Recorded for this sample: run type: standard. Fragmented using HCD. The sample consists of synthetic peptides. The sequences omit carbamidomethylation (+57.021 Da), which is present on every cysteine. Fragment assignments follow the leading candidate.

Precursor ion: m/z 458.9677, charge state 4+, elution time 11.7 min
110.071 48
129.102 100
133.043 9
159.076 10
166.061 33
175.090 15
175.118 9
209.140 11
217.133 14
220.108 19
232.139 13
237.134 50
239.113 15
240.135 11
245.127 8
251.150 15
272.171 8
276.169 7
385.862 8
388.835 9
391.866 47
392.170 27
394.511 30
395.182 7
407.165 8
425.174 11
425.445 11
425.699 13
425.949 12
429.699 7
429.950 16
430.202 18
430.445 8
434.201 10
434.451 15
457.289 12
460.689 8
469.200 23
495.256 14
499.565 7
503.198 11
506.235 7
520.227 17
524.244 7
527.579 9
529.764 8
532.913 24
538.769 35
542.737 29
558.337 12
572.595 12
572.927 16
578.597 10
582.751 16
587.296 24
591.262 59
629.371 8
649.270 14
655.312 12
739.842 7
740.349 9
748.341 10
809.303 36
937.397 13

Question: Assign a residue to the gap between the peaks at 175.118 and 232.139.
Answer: A gap of 57.021 fits glycine (G), residue mass 57.021.

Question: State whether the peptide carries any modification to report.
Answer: No modification to report.

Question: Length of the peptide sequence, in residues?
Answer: 15 residues long.

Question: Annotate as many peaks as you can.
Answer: y9(2+) 591.262, b2 237.134, Imm-H 110.071, y6 809.303, y9(3+) 394.511, y8(2+) 542.737, y3 392.170, y13(3+) 532.913, y7(2+) 469.200, y4 520.227, y9-17(2+) 582.751, internal HT 239.113, y14(4+) 13C 434.451, y5 649.270, internal PF-28 217.133, y7 937.397, y2 232.139, y10(2+) 655.312, internal HTGE 425.174, a2 209.140, y4-17 503.198, y12(2+) 748.341, internal TG 159.076, y14(4+) 434.201, y14(3+) 578.597, Imm-C(cam) 133.043, y1 175.118, internal PF 245.127, y7-17(2+) 460.689, b5 524.244, b5-18 506.235, internal FK 276.169

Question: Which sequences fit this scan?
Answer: VHTGEKPFKCEQCGR (very strong)